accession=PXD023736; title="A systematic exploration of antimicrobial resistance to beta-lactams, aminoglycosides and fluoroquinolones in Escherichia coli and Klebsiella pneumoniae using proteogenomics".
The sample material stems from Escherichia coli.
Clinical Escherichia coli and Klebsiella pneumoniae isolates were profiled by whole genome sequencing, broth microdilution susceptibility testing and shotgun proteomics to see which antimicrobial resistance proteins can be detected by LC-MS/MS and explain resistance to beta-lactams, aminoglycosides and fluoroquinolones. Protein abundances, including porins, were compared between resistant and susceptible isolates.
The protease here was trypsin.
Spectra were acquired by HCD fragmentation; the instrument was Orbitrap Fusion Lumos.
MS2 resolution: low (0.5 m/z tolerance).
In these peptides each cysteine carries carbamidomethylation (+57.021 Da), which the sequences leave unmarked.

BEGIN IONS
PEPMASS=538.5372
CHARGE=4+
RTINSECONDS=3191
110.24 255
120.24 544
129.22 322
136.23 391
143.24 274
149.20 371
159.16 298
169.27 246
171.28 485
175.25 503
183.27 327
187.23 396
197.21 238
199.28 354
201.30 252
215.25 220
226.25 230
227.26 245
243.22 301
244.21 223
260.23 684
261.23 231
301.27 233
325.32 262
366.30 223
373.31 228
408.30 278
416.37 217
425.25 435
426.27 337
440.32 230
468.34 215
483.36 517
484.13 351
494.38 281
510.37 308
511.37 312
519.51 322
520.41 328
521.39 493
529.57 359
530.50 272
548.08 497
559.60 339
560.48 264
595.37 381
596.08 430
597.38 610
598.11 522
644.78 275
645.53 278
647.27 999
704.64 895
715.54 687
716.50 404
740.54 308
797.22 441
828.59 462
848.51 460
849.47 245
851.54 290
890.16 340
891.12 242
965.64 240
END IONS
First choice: MQLGENADVVEHLGELLKR
Match confidence: 0.99
Modified residues: none
Theoretical neutral mass: 2150.1154 Da
Intensity explained: 34%
Bond coverage: 12 of 18
Organism: Escherichia coli
Ion assignments:
immonium H	110.24
y1	175.25
b2	260.23
b3	373.31
y3	416.37
y4 or b10 2+	529.57
y9 2+	548.08
y10 2+	597.38
y11 2+	647.27
y12 2+	704.64
y6	715.54
y6 M+1	716.50
y14 2+	797.22
y7	828.59
y16 2+	890.16
y8	965.64